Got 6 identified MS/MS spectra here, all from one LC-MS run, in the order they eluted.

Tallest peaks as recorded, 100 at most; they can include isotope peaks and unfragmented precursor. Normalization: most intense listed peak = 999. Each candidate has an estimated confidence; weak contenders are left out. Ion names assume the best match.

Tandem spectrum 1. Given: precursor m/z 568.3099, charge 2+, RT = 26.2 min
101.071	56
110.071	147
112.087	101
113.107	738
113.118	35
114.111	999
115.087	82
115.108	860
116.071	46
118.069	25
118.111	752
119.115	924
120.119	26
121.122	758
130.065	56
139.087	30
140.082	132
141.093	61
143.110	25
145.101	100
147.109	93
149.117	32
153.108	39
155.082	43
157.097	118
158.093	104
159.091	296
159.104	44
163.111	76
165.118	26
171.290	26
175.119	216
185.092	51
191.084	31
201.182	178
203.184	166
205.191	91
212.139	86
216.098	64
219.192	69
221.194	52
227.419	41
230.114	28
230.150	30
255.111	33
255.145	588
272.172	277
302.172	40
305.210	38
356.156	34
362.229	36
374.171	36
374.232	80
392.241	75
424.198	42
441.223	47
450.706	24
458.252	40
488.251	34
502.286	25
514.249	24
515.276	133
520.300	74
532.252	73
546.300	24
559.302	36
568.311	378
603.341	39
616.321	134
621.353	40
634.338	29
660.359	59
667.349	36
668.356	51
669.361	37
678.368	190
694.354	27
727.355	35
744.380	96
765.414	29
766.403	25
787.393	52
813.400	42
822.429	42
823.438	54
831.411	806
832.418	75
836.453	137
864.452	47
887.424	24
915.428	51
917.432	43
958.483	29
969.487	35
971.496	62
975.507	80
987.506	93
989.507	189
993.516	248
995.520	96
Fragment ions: 101.071 -> imm. Q | 112.087 -> imm. R-NH3 | 113.107 -> tag reporter | 113.118 -> tag reporter | 114.111 -> tag reporter | 115.108 -> tag reporter | 118.111 -> tag reporter | 119.115 -> tag reporter | 120.119 -> tag reporter | 121.122 -> tag reporter | 158.093 -> y1-NH3 | 159.091 -> imm. W | 175.119 -> y1 | 255.145 -> y2-NH3 | 272.172 -> y2 | 305.210 -> tag ion | 392.241 -> b1 | 441.223 -> y3-NH3 | 458.252 -> y3 | 515.276 -> y4 | 520.300 -> b2 | 559.302 -> precursor-H2O 2+ | 568.311 -> precursor 2+ | 603.341 -> b3-H2O | 616.321 -> y5 | 621.353 -> b3 | 660.359 -> b4-H2O | 678.368 -> b4 | 727.355 -> y6-NH3 | 744.380 -> y6 | 836.453 -> a5 | 864.452 -> b5
Best match: [+304.2054]-SQTGWPR
Confidence: confident, 99%
Calculated monoisotopic mass: 1134.6089 Da; Share of listed intensity explained: 63%; Backbone bonds with an ion: 6 of 6; Neutral mass: 1134.605 Da; Residues whose order the peaks leave open: none

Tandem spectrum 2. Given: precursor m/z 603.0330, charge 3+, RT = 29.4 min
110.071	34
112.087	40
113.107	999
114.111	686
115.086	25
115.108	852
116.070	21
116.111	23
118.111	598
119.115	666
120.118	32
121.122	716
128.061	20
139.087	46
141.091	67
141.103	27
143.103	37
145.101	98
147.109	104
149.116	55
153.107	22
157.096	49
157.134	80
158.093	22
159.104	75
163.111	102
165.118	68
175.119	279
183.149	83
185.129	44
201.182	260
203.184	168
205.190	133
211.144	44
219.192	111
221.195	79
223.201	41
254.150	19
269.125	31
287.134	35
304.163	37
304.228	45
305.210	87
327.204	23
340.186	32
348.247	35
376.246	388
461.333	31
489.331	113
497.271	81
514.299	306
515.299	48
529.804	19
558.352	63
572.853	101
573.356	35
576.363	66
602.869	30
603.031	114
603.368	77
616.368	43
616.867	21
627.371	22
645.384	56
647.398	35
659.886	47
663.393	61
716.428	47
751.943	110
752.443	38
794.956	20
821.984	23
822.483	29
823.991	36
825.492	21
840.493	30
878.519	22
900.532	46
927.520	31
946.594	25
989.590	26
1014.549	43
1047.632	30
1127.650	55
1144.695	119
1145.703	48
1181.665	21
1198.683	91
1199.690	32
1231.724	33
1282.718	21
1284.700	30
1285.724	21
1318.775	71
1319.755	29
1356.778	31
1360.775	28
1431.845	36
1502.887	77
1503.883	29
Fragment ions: 112.087 -> imm. R-NH3 | 113.107 -> tag reporter | 114.111 -> tag reporter | 115.108 -> tag reporter | 116.111 -> tag reporter | 118.111 -> tag reporter | 119.115 -> tag reporter | 120.118 -> tag reporter | 121.122 -> tag reporter | 158.093 -> y1-NH3 | 175.119 -> y1 | 183.149 -> PI-CO internal | 211.144 -> PI internal | 287.134 -> y2-NH3 | 304.163 -> y2 | 305.210 -> tag ion | 340.186 -> PIE internal | 348.247 -> a1 | 376.246 -> b1 | 461.333 -> a2 | 489.331 -> b2 | 497.271 -> y4-NH3 | 514.299 -> y4 | 515.299 -> y4 isotope | 558.352 -> b3-H2O | 572.853 -> y7 2+ | 573.356 -> y7 2+ isotope | 576.363 -> b3 | 603.031 -> precursor 3+ | 603.368 -> precursor 3+ isotope | 616.368 -> y8 2+ | 616.867 -> y8 2+ isotope | 645.384 -> b4-H2O | 647.398 -> b7 2+ | 659.886 -> y9 2+ | 663.393 -> b4 | 716.428 -> y10 2+ | 946.594 -> y5 | 1047.632 -> y6 | 1127.650 -> y7-NH3 | 1144.695 -> y7 | 1145.703 -> y7 isotope | 1231.724 -> y8 | 1318.775 -> y9 | 1431.845 -> y10
Best match: [+304.2054]-ALSSPTK[+304.2054]PIER
Confidence: confident, 99%
Calculated monoisotopic mass: 1806.0825 Da; Share of listed intensity explained: 72%; Backbone bonds with an ion: 9 of 10; Neutral mass: 1806.077 Da; Residues whose order the peaks leave open: P8-I9

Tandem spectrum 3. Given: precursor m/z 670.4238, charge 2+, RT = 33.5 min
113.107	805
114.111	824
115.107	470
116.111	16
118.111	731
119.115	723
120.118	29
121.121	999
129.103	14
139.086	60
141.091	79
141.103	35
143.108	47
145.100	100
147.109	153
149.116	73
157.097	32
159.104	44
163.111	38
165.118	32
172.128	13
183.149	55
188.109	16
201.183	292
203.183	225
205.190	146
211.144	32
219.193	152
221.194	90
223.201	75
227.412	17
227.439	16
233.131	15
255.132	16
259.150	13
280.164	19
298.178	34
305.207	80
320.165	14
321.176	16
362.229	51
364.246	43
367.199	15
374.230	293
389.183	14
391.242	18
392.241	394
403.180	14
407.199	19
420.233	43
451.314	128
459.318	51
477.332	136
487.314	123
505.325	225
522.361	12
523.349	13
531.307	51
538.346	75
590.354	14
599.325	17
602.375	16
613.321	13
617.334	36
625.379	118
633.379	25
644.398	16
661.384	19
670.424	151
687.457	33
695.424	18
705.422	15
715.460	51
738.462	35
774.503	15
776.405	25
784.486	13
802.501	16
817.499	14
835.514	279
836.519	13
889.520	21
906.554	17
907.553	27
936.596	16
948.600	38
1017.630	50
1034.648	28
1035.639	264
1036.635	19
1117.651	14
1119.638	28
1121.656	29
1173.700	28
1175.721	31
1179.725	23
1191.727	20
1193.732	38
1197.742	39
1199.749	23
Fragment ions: 113.107 -> tag reporter | 114.111 -> tag reporter | 115.107 -> tag reporter | 116.111 -> tag reporter | 118.111 -> tag reporter | 119.115 -> tag reporter | 120.118 -> tag reporter | 121.121 -> tag reporter | 364.246 -> a1 | 392.241 -> b1 | 451.314 -> y1 | 477.332 -> a2 | 487.314 -> b2-H2O | 505.325 -> b2 | 538.346 -> y2 | 602.375 -> b3 | 625.379 -> y3 | 670.424 -> precursor 2+ | 715.460 -> b4 | 738.462 -> y4 | 784.486 -> b5-H2O | 802.501 -> b5 | 817.499 -> y5-H2O | 835.514 -> y5 | 836.519 -> y5 isotope | 889.520 -> b6 | 948.600 -> y6
Best match: [+304.2054]-SLPLSSK[+304.2054]
Confidence: confident, 99%
Calculated monoisotopic mass: 1338.8332 Da; Share of listed intensity explained: 64%; Backbone bonds with an ion: 6 of 6; Neutral mass: 1338.833 Da; Residues whose order the peaks leave open: none

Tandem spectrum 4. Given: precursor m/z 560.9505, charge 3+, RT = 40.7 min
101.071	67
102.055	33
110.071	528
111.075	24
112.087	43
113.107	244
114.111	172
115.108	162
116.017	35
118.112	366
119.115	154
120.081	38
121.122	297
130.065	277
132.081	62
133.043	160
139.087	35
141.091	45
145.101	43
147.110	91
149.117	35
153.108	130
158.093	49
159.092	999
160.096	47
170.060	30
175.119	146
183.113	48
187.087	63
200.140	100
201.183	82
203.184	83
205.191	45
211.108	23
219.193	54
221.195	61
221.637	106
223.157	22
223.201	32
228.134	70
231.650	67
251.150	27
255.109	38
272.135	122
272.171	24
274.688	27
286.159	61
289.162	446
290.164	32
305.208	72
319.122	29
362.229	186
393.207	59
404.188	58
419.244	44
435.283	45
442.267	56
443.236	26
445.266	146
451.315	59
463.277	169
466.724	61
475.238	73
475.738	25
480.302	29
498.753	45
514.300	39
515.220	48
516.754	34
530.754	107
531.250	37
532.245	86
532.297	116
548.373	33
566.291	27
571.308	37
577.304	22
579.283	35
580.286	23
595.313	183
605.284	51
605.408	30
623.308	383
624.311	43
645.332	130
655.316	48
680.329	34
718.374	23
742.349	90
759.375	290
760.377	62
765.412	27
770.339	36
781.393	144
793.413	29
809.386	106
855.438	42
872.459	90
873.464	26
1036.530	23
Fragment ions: 101.071 -> imm. Q | 112.087 -> imm. R-NH3 | 113.107 -> tag reporter | 114.111 -> tag reporter | 115.108 -> tag reporter | 118.112 -> tag reporter | 119.115 -> tag reporter | 121.122 -> tag reporter | 133.043 -> imm. C(cam) | 158.093 -> y1-NH3 | 159.092 -> imm. W | 160.096 -> imm. W isotope | 175.119 -> y1 | 200.140 -> LN-CO internal | 228.134 -> LN internal | 272.135 -> y2-NH3 | 289.162 -> y2 | 290.164 -> y2 isotope | 362.229 -> b1 | 404.188 -> y3 | 435.283 -> a2 | 445.266 -> b2-H2O | 463.277 -> b2 | 515.220 -> y4-NH3 | 532.245 -> y4 | 595.313 -> a3 | 623.308 -> b3 | 624.311 -> b3 isotope | 645.332 -> y5 | 742.349 -> y6-NH3 | 759.375 -> y6 | 760.377 -> y6 isotope | 781.393 -> a4 | 809.386 -> b4 | 855.438 -> y7-NH3 | 872.459 -> y7 | 873.464 -> y7 isotope | 1036.530 -> b6
Best match: [+304.2054]-GTC[+57.0215]WLNIQDNR
Confidence: confident, 99%
Calculated monoisotopic mass: 1679.8356 Da; Share of listed intensity explained: 62%; Backbone bonds with an ion: 10 of 10; Neutral mass: 1679.830 Da; Residues whose order the peaks leave open: none

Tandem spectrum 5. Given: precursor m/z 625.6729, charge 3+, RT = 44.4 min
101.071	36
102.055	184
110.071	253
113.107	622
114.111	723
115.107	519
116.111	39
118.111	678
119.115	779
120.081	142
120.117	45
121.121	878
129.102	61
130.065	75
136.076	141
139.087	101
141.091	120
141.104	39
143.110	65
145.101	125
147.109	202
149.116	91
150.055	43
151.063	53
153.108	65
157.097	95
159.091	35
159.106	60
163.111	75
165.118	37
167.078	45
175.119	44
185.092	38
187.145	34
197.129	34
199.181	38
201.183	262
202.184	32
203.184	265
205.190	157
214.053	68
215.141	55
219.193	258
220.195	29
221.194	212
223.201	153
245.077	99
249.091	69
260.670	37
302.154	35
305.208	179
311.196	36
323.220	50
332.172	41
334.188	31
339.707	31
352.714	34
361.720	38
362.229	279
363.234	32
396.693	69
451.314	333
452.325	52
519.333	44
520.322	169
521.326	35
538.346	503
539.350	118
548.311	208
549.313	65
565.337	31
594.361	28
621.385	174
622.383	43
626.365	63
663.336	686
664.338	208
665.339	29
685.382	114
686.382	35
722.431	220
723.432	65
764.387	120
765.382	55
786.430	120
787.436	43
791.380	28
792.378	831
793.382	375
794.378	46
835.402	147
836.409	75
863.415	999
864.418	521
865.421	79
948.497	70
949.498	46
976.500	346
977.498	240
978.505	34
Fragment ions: 102.055 -> imm. E | 113.107 -> tag reporter | 114.111 -> tag reporter | 115.107 -> tag reporter | 116.111 -> tag reporter | 118.111 -> tag reporter | 119.115 -> tag reporter | 120.117 -> tag reporter | 121.121 -> tag reporter | 159.091 -> imm. W | 245.077 -> DE internal | 249.091 -> TM[+15.9949] internal | 260.670 -> y2-H2O 2+ | 305.208 -> tag ion | 334.188 -> y3-H2O 2+ | 362.229 -> b1 | 363.234 -> b1 isotope | 451.314 -> y1 | 538.346 -> y2 | 539.350 -> y2 isotope | 548.311 -> b2 | 549.313 -> b2 isotope | 621.385 -> y3-CH4SO | 622.383 -> y3-CH4SO isotope | 663.336 -> b3 | 664.338 -> b3 isotope | 665.339 -> b3 2nd isotope | 685.382 -> y3 | 686.382 -> y3 isotope | 722.431 -> y4-CH4SO | 723.432 -> y4-CH4SO isotope | 764.387 -> a4 | 786.430 -> y4 | 787.436 -> y4 isotope | 792.378 -> b4 | 793.382 -> b4 isotope | 794.378 -> b4 2nd isotope | 863.415 -> b5 | 864.418 -> b5 isotope | 865.421 -> b5 2nd isotope | 948.497 -> a6 | 949.498 -> a6 isotope | 976.500 -> b6 | 977.498 -> b6 isotope | 978.505 -> b6 2nd isotope
Best match: [+304.2054]-GWDEALLTM[+15.9949]SK[+304.2054]
Confidence: confident, 99%
Calculated monoisotopic mass: 1874.0069 Da; Share of listed intensity explained: 72%; Backbone bonds with an ion: 10 of 10; Neutral mass: 1873.997 Da; Residues whose order the peaks leave open: none

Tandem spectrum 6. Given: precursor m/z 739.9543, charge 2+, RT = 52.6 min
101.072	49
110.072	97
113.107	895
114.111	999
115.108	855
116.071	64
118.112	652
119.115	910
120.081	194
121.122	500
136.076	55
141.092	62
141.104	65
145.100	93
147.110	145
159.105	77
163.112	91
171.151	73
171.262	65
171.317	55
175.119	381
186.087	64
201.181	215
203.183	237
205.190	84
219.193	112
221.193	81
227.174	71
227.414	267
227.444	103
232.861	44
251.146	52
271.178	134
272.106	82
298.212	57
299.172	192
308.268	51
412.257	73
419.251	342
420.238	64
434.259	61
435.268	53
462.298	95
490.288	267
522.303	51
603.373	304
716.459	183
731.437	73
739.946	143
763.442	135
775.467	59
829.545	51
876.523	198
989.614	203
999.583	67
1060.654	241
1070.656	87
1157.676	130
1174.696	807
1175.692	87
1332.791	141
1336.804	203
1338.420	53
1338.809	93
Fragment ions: 101.072 -> imm. Q | 113.107 -> tag reporter | 114.111 -> tag reporter | 115.108 -> tag reporter | 118.112 -> tag reporter | 119.115 -> tag reporter | 121.122 -> tag reporter | 175.119 -> y1 | 227.174 -> II internal | 271.178 -> y2-NH3 | 298.212 -> AII internal | 419.251 -> b1 | 435.268 -> y3 | 462.298 -> a2 | 490.288 -> b2 | 522.303 -> y4 | 603.373 -> b3 | 716.459 -> b4 | 731.437 -> precursor-NH3 2+ | 739.946 -> precursor 2+ | 763.442 -> y6 | 829.545 -> b5 | 876.523 -> y7 | 989.614 -> y8 | 1060.654 -> y9 | 1174.696 -> b8-NH3 | 1175.692 -> b8-NH3 isotope
Best match: [+304.2054]-NAIIIQSFIR
Confidence: confident, 99%
Calculated monoisotopic mass: 1477.8924 Da; Share of listed intensity explained: 70%; Backbone bonds with an ion: 8 of 9; Neutral mass: 1477.894 Da; Residues whose order the peaks leave open: F8-I9

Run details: This one is from Capra hircus. The sample: strain: Anhui white goat; material: ovary; itraq mix: prepubertal and pubertal ovaries. Enzyme used for proteolysis: trypsin. The peptides were measured on Q Exactive HF.